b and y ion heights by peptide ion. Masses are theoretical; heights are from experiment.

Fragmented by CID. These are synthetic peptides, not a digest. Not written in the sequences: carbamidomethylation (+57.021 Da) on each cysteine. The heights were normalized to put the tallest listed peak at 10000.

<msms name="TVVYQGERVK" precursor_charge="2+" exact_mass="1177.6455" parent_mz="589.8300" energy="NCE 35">
<peaks>
  <Peak mz="489.772" intensity="10000" ion="y8^2"/>
  <Peak mz="879.468" intensity="4199" ion="y7"/>
  <Peak mz="978.537" intensity="2900" ion="y8"/>
  <Peak mz="716.405" intensity="2800" ion="y6"/>
  <Peak mz="1032.547" intensity="2400" ion="b9"/>
  <Peak mz="440.238" intensity="2000" ion="y7^2"/>
  <Peak mz="201.123" intensity="1801" ion="b2"/>
  <Peak mz="402.282" intensity="1700" ion="y3"/>
  <Peak mz="539.306" intensity="1500" ion="y9^2"/>
  <Peak mz="516.777" intensity="1300" ion="b9^2"/>
  <Peak mz="531.325" intensity="1300" ion="y4"/>
  <Peak mz="300.192" intensity="1200" ion="b3"/>
  <Peak mz="358.706" intensity="700" ion="y6^2"/>
  <Peak mz="463.255" intensity="700" ion="b4"/>
  <Peak mz="933.479" intensity="700" ion="b8"/>
  <Peak mz="467.243" intensity="600" ion="b8^2"/>
  <Peak mz="777.378" intensity="600" ion="b7"/>
  <Peak mz="648.335" intensity="200" ion="b6"/>
</peaks>
</msms>

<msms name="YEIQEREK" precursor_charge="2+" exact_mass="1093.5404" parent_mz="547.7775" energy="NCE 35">
<peaks>
  <Peak mz="401.725" intensity="10000" ion="y6^2"/>
  <Peak mz="802.442" intensity="9302" ion="y6"/>
  <Peak mz="293.113" intensity="7100" ion="b2"/>
  <Peak mz="689.358" intensity="6499" ion="y5"/>
  <Peak mz="561.299" intensity="3301" ion="y4"/>
  <Peak mz="432.257" intensity="3201" ion="y3"/>
  <Peak mz="466.246" intensity="2800" ion="y7^2"/>
  <Peak mz="948.442" intensity="2400" ion="b7"/>
  <Peak mz="406.197" intensity="1000" ion="b3"/>
  <Peak mz="663.298" intensity="800" ion="b5"/>
  <Peak mz="819.400" intensity="800" ion="b6"/>
  <Peak mz="931.484" intensity="800" ion="y7"/>
  <Peak mz="276.155" intensity="400" ion="y2"/>
  <Peak mz="534.256" intensity="400" ion="b4"/>
  <Peak mz="345.182" intensity="200" ion="y5^2"/>
  <Peak mz="474.725" intensity="100" ion="b7^2"/>
</peaks>
</msms>

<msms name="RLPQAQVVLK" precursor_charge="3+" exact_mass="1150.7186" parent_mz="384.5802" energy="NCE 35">
<peaks>
  <Peak mz="458.334" intensity="10000" ion="y4"/>
  <Peak mz="359.265" intensity="8721" ion="y3"/>
  <Peak mz="347.703" intensity="8257" ion="b6^2"/>
  <Peak mz="248.156" intensity="8140" ion="b4^2"/>
  <Peak mz="283.674" intensity="7324" ion="b5^2"/>
  <Peak mz="495.304" intensity="6743" ion="b4"/>
  <Peak mz="367.245" intensity="6626" ion="b3"/>
  <Peak mz="657.429" intensity="6396" ion="y6"/>
  <Peak mz="586.392" intensity="5698" ion="y5"/>
  <Peak mz="503.314" intensity="5581" ion="b9^2"/>
  <Peak mz="446.772" intensity="5464" ion="b8^2"/>
  <Peak mz="270.192" intensity="5000" ion="b2"/>
  <Peak mz="397.238" intensity="4768" ion="b7^2"/>
  <Peak mz="329.218" intensity="3022" ion="y6^2"/>
  <Peak mz="293.700" intensity="2908" ion="y5^2"/>
  <Peak mz="147.113" intensity="2673" ion="y1"/>
  <Peak mz="441.774" intensity="2441" ion="y8^2"/>
  <Peak mz="498.316" intensity="2325" ion="y9^2"/>
  <Peak mz="260.197" intensity="1860" ion="y2"/>
  <Peak mz="566.341" intensity="1628" ion="b5"/>
  <Peak mz="130.602" intensity="1511" ion="y2^2"/>
  <Peak mz="229.670" intensity="1047" ion="y4^2"/>
  <Peak mz="694.399" intensity="930" ion="b6"/>
  <Peak mz="184.126" intensity="698" ion="b3^2"/>
  <Peak mz="393.248" intensity="349" ion="y7^2"/>
  <Peak mz="793.468" intensity="233" ion="b7"/>
  <Peak mz="892.536" intensity="233" ion="b8"/>
</peaks>
</msms>

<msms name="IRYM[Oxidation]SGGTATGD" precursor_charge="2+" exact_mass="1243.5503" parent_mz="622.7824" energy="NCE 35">
<peaks>
  <Peak mz="527.753" intensity="10000" ion="b10^2"/>
  <Peak mz="953.451" intensity="9316" ion="b9"/>
  <Peak mz="556.264" intensity="5000" ion="b11^2"/>
  <Peak mz="882.414" intensity="3635" ion="b8"/>
  <Peak mz="580.291" intensity="3523" ion="b4"/>
  <Peak mz="292.114" intensity="2842" ion="y3"/>
  <Peak mz="975.372" intensity="2727" ion="y10"/>
  <Peak mz="665.274" intensity="2159" ion="y8"/>
  <Peak mz="1054.499" intensity="1932" ion="b10"/>
  <Peak mz="667.323" intensity="1818" ion="b5"/>
  <Peak mz="578.242" intensity="1704" ion="y7"/>
  <Peak mz="270.192" intensity="1364" ion="b2"/>
  <Peak mz="477.229" intensity="1364" ion="b9^2"/>
  <Peak mz="724.345" intensity="1250" ion="b6"/>
  <Peak mz="363.151" intensity="1023" ion="y4"/>
  <Peak mz="521.220" intensity="1023" ion="y6"/>
  <Peak mz="781.366" intensity="1023" ion="b7"/>
  <Peak mz="433.256" intensity="682" ion="b3"/>
  <Peak mz="464.199" intensity="682" ion="y5"/>
  <Peak mz="441.711" intensity="454" ion="b8^2"/>
  <Peak mz="191.066" intensity="341" ion="y2"/>
  <Peak mz="566.240" intensity="341" ion="y11^2"/>
  <Peak mz="812.309" intensity="227" ion="y9"/>
</peaks>
</msms>

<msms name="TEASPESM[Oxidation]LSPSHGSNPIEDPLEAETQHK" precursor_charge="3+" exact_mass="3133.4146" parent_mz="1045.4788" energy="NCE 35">
<peaks>
  <Peak mz="1373.635" intensity="10000" ion="y25^2"/>
  <Peak mz="1052.537" intensity="4099" ion="y9"/>
  <Peak mz="1087.011" intensity="3201" ion="y20^2"/>
  <Peak mz="1167.564" intensity="2800" ion="y10"/>
  <Peak mz="1452.669" intensity="2200" ion="y27^2"/>
  <Peak mz="1296.607" intensity="2100" ion="y11"/>
  <Peak mz="1143.553" intensity="1899" ion="y21^2"/>
  <Peak mz="1260.587" intensity="1801" ion="y23^2"/>
  <Peak mz="713.358" intensity="1600" ion="y6"/>
  <Peak mz="753.875" intensity="1500" ion="y13^2"/>
  <Peak mz="1417.151" intensity="1500" ion="y26^2"/>
  <Peak mz="882.924" intensity="1100" ion="y16^2"/>
  <Peak mz="962.414" intensity="1100" ion="b9"/>
  <Peak mz="1506.743" intensity="1100" ion="y13"/>
  <Peak mz="1628.686" intensity="1100" ion="b16"/>
  <Peak mz="526.772" intensity="1000" ion="y9^2"/>
  <Peak mz="842.400" intensity="1000" ion="y7"/>
  <Peak mz="984.436" intensity="900" ion="b19^2"/>
  <Peak mz="919.915" intensity="800" ion="b18^2"/>
  <Peak mz="951.453" intensity="800" ion="y17^2"/>
  <Peak mz="513.278" intensity="600" ion="y4"/>
  <Peak mz="1211.539" intensity="600" ion="b23^2"/>
  <Peak mz="584.286" intensity="500" ion="y10^2"/>
  <Peak mz="714.309" intensity="500" ion="b14^2"/>
  <Peak mz="810.897" intensity="500" ion="y14^2"/>
  <Peak mz="849.329" intensity="500" ion="b8"/>
  <Peak mz="1217.071" intensity="500" ion="y22^2"/>
  <Peak mz="1370.589" intensity="500" ion="b13"/>
  <Peak mz="642.321" intensity="400" ion="y5"/>
  <Peak mz="854.413" intensity="400" ion="y15^2"/>
  <Peak mz="955.484" intensity="400" ion="y8"/>
  <Peak mz="1147.018" intensity="400" ion="b22^2"/>
  <Peak mz="814.846" intensity="300" ion="b16^2"/>
  <Peak mz="863.373" intensity="300" ion="b17^2"/>
  <Peak mz="994.969" intensity="300" ion="y18^2"/>
  <Peak mz="1311.579" intensity="300" ion="b25^2"/>
  <Peak mz="1409.691" intensity="300" ion="y12"/>
  <Peak mz="389.167" intensity="200" ion="b4"/>
  <Peak mz="412.230" intensity="200" ion="y3"/>
  <Peak mz="615.262" intensity="200" ion="b6"/>
  <Peak mz="685.798" intensity="200" ion="b13^2"/>
  <Peak mz="757.825" intensity="200" ion="b15^2"/>
  <Peak mz="1090.476" intensity="200" ion="b21^2"/>
  <Peak mz="1233.530" intensity="200" ion="b12"/>
  <Peak mz="1247.058" intensity="200" ion="b24^2"/>
  <Peak mz="1494.662" intensity="200" ion="b28^2"/>
  <Peak mz="1514.643" intensity="200" ion="b15"/>
  <Peak mz="1764.840" intensity="200" ion="y16"/>
  <Peak mz="478.246" intensity="100" ion="y8^2"/>
  <Peak mz="486.219" intensity="100" ion="b5"/>
  <Peak mz="648.807" intensity="100" ion="y11^2"/>
  <Peak mz="1325.109" intensity="100" ion="y24^2"/>
  <Peak mz="1427.611" intensity="100" ion="b14"/>
  <Peak mz="1620.786" intensity="100" ion="y14"/>
</peaks>
</msms>

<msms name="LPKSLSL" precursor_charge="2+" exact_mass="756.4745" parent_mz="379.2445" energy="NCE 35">
<peaks>
  <Peak mz="644.398" intensity="10000" ion="y6"/>
  <Peak mz="322.703" intensity="9697" ion="y6^2"/>
  <Peak mz="626.387" intensity="8184" ion="b6"/>
  <Peak mz="132.102" intensity="3132" ion="y1"/>
  <Peak mz="547.345" intensity="2727" ion="y5"/>
  <Peak mz="313.697" intensity="1818" ion="b6^2"/>
  <Peak mz="219.134" intensity="1111" ion="y2"/>
  <Peak mz="539.355" intensity="1010" ion="b5"/>
  <Peak mz="211.144" intensity="909" ion="b2"/>
  <Peak mz="339.239" intensity="303" ion="b3"/>
</peaks>
</msms>

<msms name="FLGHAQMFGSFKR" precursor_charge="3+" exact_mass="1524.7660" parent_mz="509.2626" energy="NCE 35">
<peaks>
  <Peak mz="633.314" intensity="10000" ion="y11^2"/>
  <Peak mz="536.274" intensity="3000" ion="y9^2"/>
  <Peak mz="594.336" intensity="1500" ion="y5"/>
  <Peak mz="500.755" intensity="1000" ion="y8^2"/>
  <Peak mz="689.856" intensity="1000" ion="y12^2"/>
  <Peak mz="604.803" intensity="900" ion="y10^2"/>
  <Peak mz="741.404" intensity="600" ion="y6"/>
  <Peak mz="261.160" intensity="500" ion="b2"/>
  <Peak mz="785.376" intensity="500" ion="b7"/>
  <Peak mz="371.206" intensity="400" ion="y6^2"/>
  <Peak mz="537.314" intensity="400" ion="y4"/>
  <Peak mz="654.336" intensity="400" ion="b6"/>
  <Peak mz="297.672" intensity="300" ion="y5^2"/>
  <Peak mz="455.240" intensity="300" ion="b4"/>
  <Peak mz="495.237" intensity="300" ion="b9^2"/>
  <Peak mz="393.192" intensity="200" ion="b7^2"/>
  <Peak mz="436.726" intensity="200" ion="y7^2"/>
  <Peak mz="450.282" intensity="200" ion="y3"/>
  <Peak mz="466.726" intensity="200" ion="b8^2"/>
  <Peak mz="538.753" intensity="200" ion="b10^2"/>
  <Peak mz="872.445" intensity="200" ion="y7"/>
  <Peak mz="175.119" intensity="100" ion="y1"/>
  <Peak mz="269.161" intensity="100" ion="y4^2"/>
  <Peak mz="318.181" intensity="100" ion="b3"/>
  <Peak mz="526.277" intensity="100" ion="b5"/>
</peaks>
</msms>

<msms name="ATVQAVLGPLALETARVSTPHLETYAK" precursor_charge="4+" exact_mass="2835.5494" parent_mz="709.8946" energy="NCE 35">
<peaks>
  <Peak mz="813.120" intensity="10000" ion="y23^3"/>
  <Peak mz="789.441" intensity="5513" ion="y22^3"/>
  <Peak mz="667.365" intensity="4614" ion="y18^3"/>
  <Peak mz="756.418" intensity="3718" ion="y21^3"/>
  <Peak mz="683.409" intensity="2949" ion="b7"/>
  <Peak mz="699.716" intensity="2435" ion="y19^3"/>
  <Peak mz="855.806" intensity="2307" ion="y24^3"/>
  <Peak mz="851.942" intensity="1923" ion="y15^2"/>
  <Peak mz="908.484" intensity="1923" ion="y16^2"/>
  <Peak mz="944.002" intensity="1923" ion="y17^2"/>
  <Peak mz="701.378" intensity="1794" ion="y12^2"/>
  <Peak mz="570.325" intensity="1154" ion="b6"/>
  <Peak mz="889.512" intensity="1154" ion="b18^2"/>
  <Peak mz="1077.581" intensity="1025" ion="y20^2"/>
  <Peak mz="888.829" intensity="897" ion="y25^3"/>
  <Peak mz="958.499" intensity="897" ion="y8"/>
  <Peak mz="479.753" intensity="769" ion="y8^2"/>
  <Peak mz="1000.544" intensity="641" ion="y18^2"/>
  <Peak mz="1134.688" intensity="641" ion="b12"/>
  <Peak mz="471.256" intensity="513" ion="b5"/>
  <Peak mz="740.430" intensity="513" ion="b8"/>
  <Peak mz="787.420" intensity="513" ion="y14^2"/>
  <Peak mz="400.219" intensity="385" ion="b4"/>
  <Peak mz="611.304" intensity="385" ion="y5"/>
  <Peak mz="724.388" intensity="385" ion="y6"/>
  <Peak mz="736.896" intensity="385" ion="y13^2"/>
  <Peak mz="837.483" intensity="385" ion="b9"/>
  <Peak mz="1049.071" intensity="385" ion="y19^2"/>
  <Peak mz="382.865" intensity="256" ion="y10^3"/>
  <Peak mz="482.261" intensity="256" ion="y4"/>
  <Peak mz="525.283" intensity="256" ion="y14^3"/>
  <Peak mz="605.992" intensity="256" ion="y16^3"/>
  <Peak mz="623.327" intensity="256" ion="y11^2"/>
  <Peak mz="629.671" intensity="256" ion="y17^3"/>
  <Peak mz="742.758" intensity="256" ion="b22^3"/>
  <Peak mz="796.462" intensity="256" ion="b16^2"/>
  <Peak mz="861.446" intensity="256" ion="y7"/>
  <Peak mz="873.810" intensity="256" ion="b25^3"/>
  <Peak mz="922.511" intensity="256" ion="y26^3"/>
  <Peak mz="950.567" intensity="256" ion="b10"/>
  <Peak mz="1183.658" intensity="256" ion="y22^2"/>
  <Peak mz="381.213" intensity="128" ion="y3"/>
  <Peak mz="530.277" intensity="128" ion="y9^2"/>
  <Peak mz="573.793" intensity="128" ion="y10^2"/>
  <Peak mz="785.773" intensity="128" ion="b23^3"/>
  <Peak mz="819.455" intensity="128" ion="b24^3"/>
  <Peak mz="897.489" intensity="128" ion="b26^3"/>
  <Peak mz="1059.547" intensity="128" ion="y9"/>
</peaks>
</msms>

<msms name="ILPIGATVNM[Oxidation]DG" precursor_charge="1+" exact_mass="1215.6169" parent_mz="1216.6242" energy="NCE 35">
<peaks>
  <Peak mz="990.456" intensity="10000" ion="y10"/>
  <Peak mz="780.319" intensity="1100" ion="y8"/>
  <Peak mz="765.487" intensity="800" ion="b8"/>
  <Peak mz="1141.592" intensity="800" ion="b11"/>
  <Peak mz="652.261" intensity="700" ion="y6"/>
  <Peak mz="1026.565" intensity="700" ion="b10"/>
  <Peak mz="452.145" intensity="300" ion="y4"/>
  <Peak mz="879.530" intensity="300" ion="b9"/>
  <Peak mz="666.419" intensity="200" ion="b7"/>
  <Peak mz="723.298" intensity="100" ion="y7"/>
  <Peak mz="1103.540" intensity="100" ion="y11"/>
</peaks>
</msms>

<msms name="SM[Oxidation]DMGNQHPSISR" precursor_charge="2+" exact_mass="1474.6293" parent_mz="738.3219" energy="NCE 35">
<peaks>
  <Peak mz="559.320" intensity="10000" ion="y5"/>
  <Peak mz="917.324" intensity="5249" ion="b8"/>
  <Peak mz="563.775" intensity="3999" ion="y10^2"/>
  <Peak mz="696.379" intensity="3000" ion="y6"/>
  <Peak mz="621.288" intensity="1500" ion="y11^2"/>
  <Peak mz="995.502" intensity="1500" ion="y9"/>
  <Peak mz="694.806" intensity="1000" ion="y12^2"/>
  <Peak mz="824.437" intensity="1000" ion="y7"/>
  <Peak mz="1214.493" intensity="1000" ion="b11"/>
  <Peak mz="462.267" intensity="750" ion="y4"/>
  <Peak mz="938.480" intensity="750" ion="y8"/>
  <Peak mz="1126.542" intensity="750" ion="y10"/>
  <Peak mz="262.151" intensity="500" ion="y2"/>
  <Peak mz="350.102" intensity="500" ion="b3"/>
  <Peak mz="607.750" intensity="500" ion="b11^2"/>
  <Peak mz="652.207" intensity="500" ion="b6"/>
  <Peak mz="1014.377" intensity="500" ion="b9"/>
  <Peak mz="1241.569" intensity="500" ion="y11"/>
  <Peak mz="498.254" intensity="250" ion="y9^2"/>
  <Peak mz="651.266" intensity="250" ion="b12^2"/>
  <Peak mz="780.265" intensity="250" ion="b7"/>
  <Peak mz="1301.525" intensity="250" ion="b12"/>
</peaks>
</msms>

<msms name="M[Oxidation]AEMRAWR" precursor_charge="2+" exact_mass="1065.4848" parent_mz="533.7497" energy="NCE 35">
<peaks>
  <Peak mz="360.192" intensity="10000" ion="y5^2"/>
  <Peak mz="892.380" intensity="2856" ion="b7"/>
  <Peak mz="175.119" intensity="1857" ion="y1"/>
  <Peak mz="432.235" intensity="1285" ion="y3"/>
  <Peak mz="479.163" intensity="1285" ion="b4"/>
  <Peak mz="361.198" intensity="857" ion="y2"/>
  <Peak mz="635.264" intensity="714" ion="b5"/>
  <Peak mz="348.122" intensity="571" ion="b3"/>
  <Peak mz="460.232" intensity="571" ion="y7^2"/>
  <Peak mz="706.301" intensity="571" ion="b6"/>
  <Peak mz="719.377" intensity="571" ion="y5"/>
  <Peak mz="219.080" intensity="428" ion="b2"/>
  <Peak mz="424.713" intensity="428" ion="y6^2"/>
  <Peak mz="446.694" intensity="428" ion="b7^2"/>
  <Peak mz="919.457" intensity="428" ion="y7"/>
  <Peak mz="588.336" intensity="286" ion="y4"/>
  <Peak mz="294.672" intensity="143" ion="y4^2"/>
  <Peak mz="353.654" intensity="143" ion="b6^2"/>
</peaks>
</msms>

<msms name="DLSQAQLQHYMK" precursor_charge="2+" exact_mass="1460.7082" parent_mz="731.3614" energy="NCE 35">
<peaks>
  <Peak mz="617.306" intensity="10000" ion="y10^2"/>
  <Peak mz="1018.514" intensity="6499" ion="y8"/>
  <Peak mz="673.848" intensity="5601" ion="y11^2"/>
  <Peak mz="578.276" intensity="5298" ion="y4"/>
  <Peak mz="819.418" intensity="5098" ion="y6"/>
  <Peak mz="947.477" intensity="4299" ion="y7"/>
  <Peak mz="706.334" intensity="3000" ion="y5"/>
  <Peak mz="441.217" intensity="2700" ion="y3"/>
  <Peak mz="1021.506" intensity="2500" ion="b9"/>
  <Peak mz="1315.610" intensity="2500" ion="b11"/>
  <Peak mz="1184.569" intensity="2400" ion="b10"/>
  <Peak mz="515.246" intensity="2300" ion="b5"/>
  <Peak mz="573.790" intensity="1300" ion="y9^2"/>
  <Peak mz="756.389" intensity="1200" ion="b7"/>
  <Peak mz="278.153" intensity="1000" ion="y2"/>
  <Peak mz="1146.572" intensity="1000" ion="y9"/>
  <Peak mz="1233.604" intensity="900" ion="y10"/>
  <Peak mz="884.447" intensity="800" ion="b8"/>
  <Peak mz="643.305" intensity="700" ion="b6"/>
  <Peak mz="229.118" intensity="600" ion="b2"/>
  <Peak mz="509.761" intensity="600" ion="y8^2"/>
  <Peak mz="316.150" intensity="300" ion="b3"/>
  <Peak mz="511.257" intensity="300" ion="b9^2"/>
  <Peak mz="410.213" intensity="200" ion="y6^2"/>
  <Peak mz="444.209" intensity="200" ion="b4"/>
  <Peak mz="658.309" intensity="200" ion="b11^2"/>
</peaks>
</msms>